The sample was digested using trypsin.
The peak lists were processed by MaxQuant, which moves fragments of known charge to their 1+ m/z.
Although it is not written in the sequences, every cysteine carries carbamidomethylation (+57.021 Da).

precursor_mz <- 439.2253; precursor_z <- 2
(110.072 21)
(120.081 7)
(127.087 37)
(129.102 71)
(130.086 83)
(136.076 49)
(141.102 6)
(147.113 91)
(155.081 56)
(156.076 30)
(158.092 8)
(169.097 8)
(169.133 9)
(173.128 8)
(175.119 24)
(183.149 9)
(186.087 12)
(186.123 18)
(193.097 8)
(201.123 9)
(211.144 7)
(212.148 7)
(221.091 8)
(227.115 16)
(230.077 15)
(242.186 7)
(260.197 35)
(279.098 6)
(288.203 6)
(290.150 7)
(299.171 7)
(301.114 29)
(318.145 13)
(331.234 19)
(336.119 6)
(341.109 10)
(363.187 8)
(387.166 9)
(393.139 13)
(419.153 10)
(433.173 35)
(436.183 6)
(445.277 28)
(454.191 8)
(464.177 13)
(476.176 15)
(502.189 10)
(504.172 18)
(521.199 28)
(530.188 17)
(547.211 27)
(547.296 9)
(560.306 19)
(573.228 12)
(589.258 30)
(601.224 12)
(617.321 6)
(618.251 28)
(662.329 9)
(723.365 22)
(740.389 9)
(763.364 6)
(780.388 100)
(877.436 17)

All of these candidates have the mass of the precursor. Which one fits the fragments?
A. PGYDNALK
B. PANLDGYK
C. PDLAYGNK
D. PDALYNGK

PGYDNALK, labeled A. Matched b and y ions by option: 12 for A, 3 for B, 2 for C and 2 for D.

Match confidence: 99%
Labelled peaks:
127.087 → a2+
129.102 → y1-H2O+
130.086 → y1-NH3+
136.076 → Imm-Y
147.113 → y1+
155.081 → b2+
158.092 → internal NA-CO
186.087 → internal NA
193.097 → internal GY-CO
221.091 → internal GY
230.077 → internal DN
242.186 → y2-H2O+
260.197 → y2+
279.098 → internal YD
290.150 → a3+
299.171 → internal NAL
301.114 → internal DNA
318.145 → b3+
331.234 → y3+
336.119 → internal GYD
393.139 → internal YDN
433.173 → b4+
445.277 → y4+
464.177 → internal YDNA
530.188 → b5-NH3+
547.211 → b5+
560.306 → y5+
601.224 → b6-NH3+
618.251 → b6+
723.365 → y6+
763.364 → y7-NH3+
780.388 → y7+
877.436 → precursor+